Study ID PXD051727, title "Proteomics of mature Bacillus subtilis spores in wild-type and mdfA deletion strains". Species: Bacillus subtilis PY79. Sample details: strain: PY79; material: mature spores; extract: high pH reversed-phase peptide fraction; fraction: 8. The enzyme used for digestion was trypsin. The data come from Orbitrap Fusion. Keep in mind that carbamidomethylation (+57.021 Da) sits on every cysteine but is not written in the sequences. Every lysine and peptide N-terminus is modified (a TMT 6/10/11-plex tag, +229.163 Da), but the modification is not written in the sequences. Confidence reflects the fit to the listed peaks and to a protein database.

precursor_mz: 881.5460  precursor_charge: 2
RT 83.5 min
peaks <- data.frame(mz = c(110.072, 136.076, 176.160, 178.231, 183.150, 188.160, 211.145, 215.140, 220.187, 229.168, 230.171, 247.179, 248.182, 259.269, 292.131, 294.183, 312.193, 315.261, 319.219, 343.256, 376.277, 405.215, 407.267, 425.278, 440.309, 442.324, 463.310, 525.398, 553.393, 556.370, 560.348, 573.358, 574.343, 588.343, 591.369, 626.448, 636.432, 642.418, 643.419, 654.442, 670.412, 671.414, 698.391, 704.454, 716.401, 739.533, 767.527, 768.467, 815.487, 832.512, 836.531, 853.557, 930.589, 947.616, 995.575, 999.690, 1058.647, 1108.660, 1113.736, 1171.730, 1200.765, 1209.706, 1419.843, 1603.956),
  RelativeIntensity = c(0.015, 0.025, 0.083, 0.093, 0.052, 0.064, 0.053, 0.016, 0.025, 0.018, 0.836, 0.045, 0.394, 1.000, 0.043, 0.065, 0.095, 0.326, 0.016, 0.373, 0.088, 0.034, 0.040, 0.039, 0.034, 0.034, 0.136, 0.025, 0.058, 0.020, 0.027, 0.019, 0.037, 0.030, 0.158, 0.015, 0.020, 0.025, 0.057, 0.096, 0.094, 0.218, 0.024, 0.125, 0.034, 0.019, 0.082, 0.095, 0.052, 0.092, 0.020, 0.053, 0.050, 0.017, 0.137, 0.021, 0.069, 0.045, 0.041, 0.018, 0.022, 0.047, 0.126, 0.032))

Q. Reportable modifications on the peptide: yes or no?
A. None to report.

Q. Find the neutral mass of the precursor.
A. In daltons, 1761.077, from (m/z − 1.00728) × 2.

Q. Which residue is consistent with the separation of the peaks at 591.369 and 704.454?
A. Taking the difference yields 113.085, in agreement with leucine or isoleucine (L/I), residue mass 113.084.

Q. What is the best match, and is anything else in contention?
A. LPLTLYQIQSK (0.99)

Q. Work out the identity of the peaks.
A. 136.076 = imm(Y); 230.171 = whole tag; 294.183 = int PLT-H2O; 312.193 = int PLT; 315.261 = a(1)+; 343.256 = b(1)+; 376.277 = y(1)+; 405.215 = int LYQ; 425.278 = int PLTL; 440.309 = b(2)+; 463.310 = y(2)+; 525.398 = a(3)+; 553.393 = b(3)+; 573.358 = y(3)-H2O+; 574.343 = y(3)-NH3+; 588.343 = int PLTLY; 591.369 = y(3)+; 626.448 = a(4)+; 636.432 = b(4)-H2O+; 654.442 = b(4)+; 704.454 = y(4)+; 716.401 = int PLTLYQ; 739.533 = a(5)+; 767.527 = b(5)+; 815.487 = y(5)-NH3+; 832.512 = y(5)+; 930.589 = b(6)+; 995.575 = y(6)+; 1058.647 = b(7)+; 1108.660 = y(7)+; 1171.730 = b(8)+; 1209.706 = y(8)+; 1419.843 = y(10)+

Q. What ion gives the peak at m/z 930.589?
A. m/z 930.589 is labelled b(6)+, which refers to the first 6 residues (LPLTLY), charge 1+.

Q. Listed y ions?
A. y1, y2, y3, y4, y5, y6, y7, y8 and y10.

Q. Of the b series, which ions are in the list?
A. b1, b2, b3, b4, b5, b6, b7 and b8.

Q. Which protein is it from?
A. Proline--tRNA ligase (proS, O31755), residues 128 to 138.